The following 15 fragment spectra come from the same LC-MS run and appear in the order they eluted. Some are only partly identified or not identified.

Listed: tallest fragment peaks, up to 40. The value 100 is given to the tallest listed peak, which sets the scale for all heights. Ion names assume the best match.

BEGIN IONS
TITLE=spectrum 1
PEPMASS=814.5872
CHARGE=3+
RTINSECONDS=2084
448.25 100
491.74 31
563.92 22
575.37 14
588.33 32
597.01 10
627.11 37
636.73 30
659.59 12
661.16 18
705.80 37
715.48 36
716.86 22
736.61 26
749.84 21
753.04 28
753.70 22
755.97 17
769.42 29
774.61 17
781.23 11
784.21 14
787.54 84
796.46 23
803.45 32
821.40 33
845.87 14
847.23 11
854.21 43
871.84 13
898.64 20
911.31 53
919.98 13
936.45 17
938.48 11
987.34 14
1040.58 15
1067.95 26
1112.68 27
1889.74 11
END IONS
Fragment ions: no ion series assigned
Likeliest peptide: not identified

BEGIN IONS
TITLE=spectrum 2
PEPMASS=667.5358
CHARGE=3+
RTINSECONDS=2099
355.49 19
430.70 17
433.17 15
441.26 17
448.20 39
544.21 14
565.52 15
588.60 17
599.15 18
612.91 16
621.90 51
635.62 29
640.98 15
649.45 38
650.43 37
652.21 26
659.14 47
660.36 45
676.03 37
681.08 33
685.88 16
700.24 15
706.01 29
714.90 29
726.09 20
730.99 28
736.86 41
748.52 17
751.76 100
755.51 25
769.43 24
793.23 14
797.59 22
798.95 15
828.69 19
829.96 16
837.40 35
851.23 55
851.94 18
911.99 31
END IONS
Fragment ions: no ion series assigned
Likeliest peptide: no confident match

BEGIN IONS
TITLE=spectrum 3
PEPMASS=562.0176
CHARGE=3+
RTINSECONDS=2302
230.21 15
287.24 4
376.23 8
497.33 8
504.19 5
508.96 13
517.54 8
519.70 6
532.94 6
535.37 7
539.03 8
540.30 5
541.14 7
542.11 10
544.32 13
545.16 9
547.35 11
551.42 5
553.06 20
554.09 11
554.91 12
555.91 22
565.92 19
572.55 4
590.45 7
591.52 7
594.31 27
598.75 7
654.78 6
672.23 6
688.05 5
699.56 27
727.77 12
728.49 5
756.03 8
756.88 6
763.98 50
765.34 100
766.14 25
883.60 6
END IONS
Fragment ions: b1 (287.24) | y1 (376.23) | b3 (497.33) | y4^2 (517.54) | precursor-H2O^3 (555.91) | y5^2 (565.92) | y6^2 (594.31) | b8^2 (654.78) | y8^2 (699.56) | b6 (765.34)
Likeliest peptide: [TMT6plex]-GPLGPNWK[TMT6plex]K[TMT6plex]
Est. probability: 65%
Alternatives: another sequence or form - 35%

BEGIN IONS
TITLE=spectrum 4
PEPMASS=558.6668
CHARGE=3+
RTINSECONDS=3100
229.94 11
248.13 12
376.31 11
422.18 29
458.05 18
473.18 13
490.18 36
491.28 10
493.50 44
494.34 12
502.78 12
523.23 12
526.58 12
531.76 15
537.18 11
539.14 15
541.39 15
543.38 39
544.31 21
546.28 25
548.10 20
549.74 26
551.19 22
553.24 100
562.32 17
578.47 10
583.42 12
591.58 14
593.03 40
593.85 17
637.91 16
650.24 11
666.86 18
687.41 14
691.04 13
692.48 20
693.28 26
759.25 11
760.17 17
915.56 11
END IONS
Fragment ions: y1 (376.31) | b5^2 (422.18) | b6^2 (458.05) | y2-NH3 or y7^2 (473.18) | y2 (490.18) | y2 iso1 (491.28) | b7^2 (493.50) | y3-H2O (543.38) | b2 (546.28) | b9^2 (593.03) | b10^2 (650.24) | y5 (760.17)
Likeliest peptide: [TMT6plex]-RC[Carbamidomethyl]ALLAAQANK[TMT6plex]
Est. probability: 60%
Alternatives: another sequence or form - 40%

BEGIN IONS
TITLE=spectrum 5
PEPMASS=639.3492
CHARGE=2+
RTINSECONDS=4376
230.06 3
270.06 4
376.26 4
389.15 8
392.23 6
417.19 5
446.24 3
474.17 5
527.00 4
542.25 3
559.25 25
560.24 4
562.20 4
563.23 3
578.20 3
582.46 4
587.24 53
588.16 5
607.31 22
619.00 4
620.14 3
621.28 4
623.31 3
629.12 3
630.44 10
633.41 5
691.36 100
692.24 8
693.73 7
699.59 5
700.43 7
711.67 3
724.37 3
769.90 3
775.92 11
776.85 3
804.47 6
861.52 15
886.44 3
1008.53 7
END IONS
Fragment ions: no ion series assigned
Likeliest peptide: no confident match

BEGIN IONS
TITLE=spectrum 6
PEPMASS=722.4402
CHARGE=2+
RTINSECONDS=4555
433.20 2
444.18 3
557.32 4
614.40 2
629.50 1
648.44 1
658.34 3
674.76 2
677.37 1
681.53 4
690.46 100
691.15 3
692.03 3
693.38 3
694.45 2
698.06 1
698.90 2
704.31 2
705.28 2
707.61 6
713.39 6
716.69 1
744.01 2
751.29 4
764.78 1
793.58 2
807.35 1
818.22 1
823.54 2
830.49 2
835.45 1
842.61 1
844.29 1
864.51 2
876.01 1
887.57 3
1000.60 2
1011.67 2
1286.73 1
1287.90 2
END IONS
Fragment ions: precursor-H2O^2 (713.39) | y5 (887.57) | y6 (1000.60)
Likeliest peptide: [TMT6plex]-TLLHTLC[Carbamidomethyl]K[TMT6plex]
Est. probability: 35%
Alternatives: another sequence or form - 65%

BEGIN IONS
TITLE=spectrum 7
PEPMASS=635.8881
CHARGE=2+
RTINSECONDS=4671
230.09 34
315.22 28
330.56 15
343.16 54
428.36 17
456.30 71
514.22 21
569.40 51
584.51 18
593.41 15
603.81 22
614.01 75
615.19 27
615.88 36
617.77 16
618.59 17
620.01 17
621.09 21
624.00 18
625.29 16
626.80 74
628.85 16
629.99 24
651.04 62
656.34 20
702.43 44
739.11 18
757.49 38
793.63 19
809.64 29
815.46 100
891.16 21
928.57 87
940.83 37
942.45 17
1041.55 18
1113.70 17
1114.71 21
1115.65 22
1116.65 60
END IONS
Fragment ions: a1 (315.22) | b1 (343.16) | a2 (428.36) | b2 (456.30) | y4 (514.22) | b3 (569.40) | precursor-H2O^2 (626.80) | b4 (656.34) | y6 (702.43) | b5 (757.49) | y7 (815.46) | y8 (928.57)
Likeliest peptide: [TMT6plex]-LIISTPNQR
Est. probability: 80%
Alternatives: another sequence or form - 20%

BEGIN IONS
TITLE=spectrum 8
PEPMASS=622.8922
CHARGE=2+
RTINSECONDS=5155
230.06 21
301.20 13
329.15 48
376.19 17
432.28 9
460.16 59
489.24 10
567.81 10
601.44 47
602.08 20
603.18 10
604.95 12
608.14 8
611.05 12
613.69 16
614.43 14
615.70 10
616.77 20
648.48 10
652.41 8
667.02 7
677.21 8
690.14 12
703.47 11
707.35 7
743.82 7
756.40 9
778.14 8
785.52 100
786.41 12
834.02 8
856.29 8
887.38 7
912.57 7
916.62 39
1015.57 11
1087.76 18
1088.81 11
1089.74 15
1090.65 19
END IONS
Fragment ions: a1 (301.20) | b1 (329.15) | y1 (376.19) | a2 (432.28) | b2 (460.16) | y2 (489.24) | precursor-H2O^2 (613.69) | b5 (756.40) | y5 (785.52) | y5 iso1 (786.41) | y6 (916.62)
Likeliest peptide: [TMT6plex]-VMPAQLK[TMT6plex]
Est. probability: 30%
Alternatives: another sequence or form - 70%

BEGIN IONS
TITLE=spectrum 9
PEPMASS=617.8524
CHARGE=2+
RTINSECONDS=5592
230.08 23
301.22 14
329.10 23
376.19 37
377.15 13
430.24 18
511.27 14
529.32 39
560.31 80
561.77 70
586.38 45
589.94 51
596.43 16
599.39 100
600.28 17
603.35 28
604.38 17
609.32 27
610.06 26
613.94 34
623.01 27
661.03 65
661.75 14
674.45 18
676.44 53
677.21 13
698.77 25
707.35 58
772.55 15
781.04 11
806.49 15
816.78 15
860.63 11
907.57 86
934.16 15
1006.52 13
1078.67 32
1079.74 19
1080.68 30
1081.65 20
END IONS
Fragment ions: no ion series assigned
Likeliest peptide: unidentified

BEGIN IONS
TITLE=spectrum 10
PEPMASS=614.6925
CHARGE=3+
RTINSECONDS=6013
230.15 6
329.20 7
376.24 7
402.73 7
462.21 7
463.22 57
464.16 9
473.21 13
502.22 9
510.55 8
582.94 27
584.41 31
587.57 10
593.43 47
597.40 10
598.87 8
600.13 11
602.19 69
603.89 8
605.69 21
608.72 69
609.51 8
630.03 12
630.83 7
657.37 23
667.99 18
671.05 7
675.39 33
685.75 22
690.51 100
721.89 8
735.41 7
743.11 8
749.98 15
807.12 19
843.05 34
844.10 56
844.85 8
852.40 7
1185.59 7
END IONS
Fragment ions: y1 (376.24) | y2 (463.22) | y2 iso1 (464.16) | y6^2 (473.21) | b3 (502.22) | b8^2 (584.41) | b4-H2O (597.40) | y8-H2O^2 or y8-NH3^2 (605.69) | precursor-H2O^3 (608.72) | y4-H2O (657.37) | y9^2 (671.05) | y4 (675.39) | b10^2 (690.51) | y10^2 (721.89) | y11^2 (749.98)
Likeliest peptide: [TMT6plex]-NGTLPWLRPDSK[TMT6plex]
Est. probability: 90%

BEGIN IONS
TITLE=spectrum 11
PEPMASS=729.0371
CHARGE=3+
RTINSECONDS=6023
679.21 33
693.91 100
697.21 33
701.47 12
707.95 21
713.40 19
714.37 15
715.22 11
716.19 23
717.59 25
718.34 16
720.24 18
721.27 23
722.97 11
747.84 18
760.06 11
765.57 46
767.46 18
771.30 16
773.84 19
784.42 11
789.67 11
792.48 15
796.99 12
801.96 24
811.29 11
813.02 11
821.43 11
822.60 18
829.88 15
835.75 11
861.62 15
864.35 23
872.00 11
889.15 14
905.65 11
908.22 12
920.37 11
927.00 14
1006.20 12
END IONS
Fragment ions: y6 (679.21) | y13^2 (718.34) | b6 (821.43) | y8 (864.35) | b17^2 (1006.20)
Likeliest peptide: [TMT6plex]-C[Carbamidomethyl]GGFVAWNSLGQPHVNGR
Est. probability: 45%
Alternatives: another sequence or form - 55%

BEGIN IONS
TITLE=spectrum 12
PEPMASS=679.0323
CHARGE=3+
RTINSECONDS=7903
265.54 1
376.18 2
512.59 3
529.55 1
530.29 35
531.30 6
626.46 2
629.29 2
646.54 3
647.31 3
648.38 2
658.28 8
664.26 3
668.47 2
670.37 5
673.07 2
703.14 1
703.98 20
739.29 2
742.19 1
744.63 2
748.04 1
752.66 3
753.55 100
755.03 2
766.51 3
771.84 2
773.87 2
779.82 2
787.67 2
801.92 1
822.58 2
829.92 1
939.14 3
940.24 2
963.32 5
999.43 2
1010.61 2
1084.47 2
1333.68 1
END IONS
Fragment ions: y1 (376.18) | y3 (530.29) | y3 iso1 (531.30) | y4 (629.29) | precursor-H2O^3 (673.07) | b10^2 (703.98) | b11^2 (753.55) | b6 (963.32)
Likeliest peptide: [TMT6plex]-SINC[Carbamidomethyl]C[Carbamidomethyl]VGLC[Carbamidomethyl]LVPGK[TMT6plex]
Est. probability: 90%

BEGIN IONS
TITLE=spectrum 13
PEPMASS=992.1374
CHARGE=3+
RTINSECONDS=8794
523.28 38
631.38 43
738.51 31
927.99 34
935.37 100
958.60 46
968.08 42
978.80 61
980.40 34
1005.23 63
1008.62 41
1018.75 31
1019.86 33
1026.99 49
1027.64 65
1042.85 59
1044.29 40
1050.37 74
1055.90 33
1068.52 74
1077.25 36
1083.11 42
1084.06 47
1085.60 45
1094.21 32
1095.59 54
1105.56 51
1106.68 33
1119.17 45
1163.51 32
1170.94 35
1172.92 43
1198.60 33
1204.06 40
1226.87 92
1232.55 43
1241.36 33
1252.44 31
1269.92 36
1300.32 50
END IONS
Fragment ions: no ion series assigned
Likeliest peptide: unassigned

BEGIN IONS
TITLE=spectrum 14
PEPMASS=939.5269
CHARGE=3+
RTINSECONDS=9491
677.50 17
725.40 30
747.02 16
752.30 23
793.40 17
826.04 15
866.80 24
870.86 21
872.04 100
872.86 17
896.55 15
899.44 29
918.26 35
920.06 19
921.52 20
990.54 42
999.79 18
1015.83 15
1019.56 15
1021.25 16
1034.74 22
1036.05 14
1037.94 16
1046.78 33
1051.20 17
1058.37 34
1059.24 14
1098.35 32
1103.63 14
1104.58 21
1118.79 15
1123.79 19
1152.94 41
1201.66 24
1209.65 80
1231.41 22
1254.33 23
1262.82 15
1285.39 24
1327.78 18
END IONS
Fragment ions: no ion series assigned
Likeliest peptide: no peptide assigned

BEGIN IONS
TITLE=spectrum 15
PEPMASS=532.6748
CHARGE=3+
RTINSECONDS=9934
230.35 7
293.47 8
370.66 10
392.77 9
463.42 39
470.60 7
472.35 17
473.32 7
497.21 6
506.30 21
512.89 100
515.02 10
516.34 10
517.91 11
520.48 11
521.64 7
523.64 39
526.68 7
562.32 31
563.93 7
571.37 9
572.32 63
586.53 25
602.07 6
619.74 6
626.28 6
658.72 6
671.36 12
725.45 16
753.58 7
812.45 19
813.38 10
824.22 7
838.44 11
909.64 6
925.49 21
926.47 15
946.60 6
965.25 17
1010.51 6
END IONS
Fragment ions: y6^2 (392.77) | b8^2 (463.42) | y8^2 (506.30) | precursor-H2O^3 (526.68) | y9^2 (562.32) | y5 (671.36) | b7 (812.45) | b7 iso1 (813.38) | b8 (925.49) | b8 iso1 (926.47) | y8 (1010.51)
Likeliest peptide: [Acetyl]-M[Oxidation]AVLLLLLRALRR
Est. probability: 35%
Alternatives: another sequence or form - 65%

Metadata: Sample origin: Homo sapiens. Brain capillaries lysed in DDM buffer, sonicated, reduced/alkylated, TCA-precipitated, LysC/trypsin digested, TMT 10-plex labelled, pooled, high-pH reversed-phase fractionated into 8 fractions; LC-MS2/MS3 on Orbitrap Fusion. The proteins underwent trypsin digestion. Run on Orbitrap Fusion, fragmented with CID. Expect fragment mass errors of up to 0.5 m/z.